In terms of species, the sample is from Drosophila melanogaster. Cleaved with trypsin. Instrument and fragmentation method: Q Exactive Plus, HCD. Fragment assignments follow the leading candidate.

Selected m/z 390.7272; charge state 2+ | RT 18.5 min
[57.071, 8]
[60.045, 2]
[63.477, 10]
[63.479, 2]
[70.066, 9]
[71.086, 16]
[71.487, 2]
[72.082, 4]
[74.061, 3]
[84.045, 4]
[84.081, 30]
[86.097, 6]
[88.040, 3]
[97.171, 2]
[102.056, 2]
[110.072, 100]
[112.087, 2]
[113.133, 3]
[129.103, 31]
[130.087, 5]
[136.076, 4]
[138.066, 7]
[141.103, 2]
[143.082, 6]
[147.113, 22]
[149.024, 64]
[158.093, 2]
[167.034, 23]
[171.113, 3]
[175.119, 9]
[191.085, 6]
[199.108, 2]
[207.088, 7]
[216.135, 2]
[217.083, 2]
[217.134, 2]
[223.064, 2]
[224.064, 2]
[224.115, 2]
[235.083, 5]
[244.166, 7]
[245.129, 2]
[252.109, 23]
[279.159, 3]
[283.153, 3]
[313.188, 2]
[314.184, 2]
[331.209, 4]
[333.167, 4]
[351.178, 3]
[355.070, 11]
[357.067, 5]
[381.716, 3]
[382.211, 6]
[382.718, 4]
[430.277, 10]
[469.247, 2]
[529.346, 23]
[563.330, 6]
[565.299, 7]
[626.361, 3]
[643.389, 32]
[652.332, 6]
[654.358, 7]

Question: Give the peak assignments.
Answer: H immonium = 110.072, y6+ = 643.389, y5+ = 529.346, b2+ = 252.109, y4+ = 430.277, y1+ = 175.119, precursor-NH3++ = 382.211, b2-NH3+ = 235.083, V immonium = 72.082, b3-H2O+ = 333.167, y3+ = 331.209, b3+ = 351.178, y6-NH3+ = 626.361, a2+ = 224.115, int NVV = 313.188, R-NH3 immonium = 112.087, y3-NH3+ = 314.184, y1-NH3+ = 158.093

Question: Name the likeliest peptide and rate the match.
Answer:
  HNVVVGR (confidence 99%)

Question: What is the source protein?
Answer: Structural maintenance of chromosomes protein (SMC3, Q24098), residues 58 to 64 (other genes whose proteins hold it: 2).

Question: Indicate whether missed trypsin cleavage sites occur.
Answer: There are none.

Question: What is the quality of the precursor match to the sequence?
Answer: The calculated m/z comes out at 390.7274, for an error of -0.5 ppm.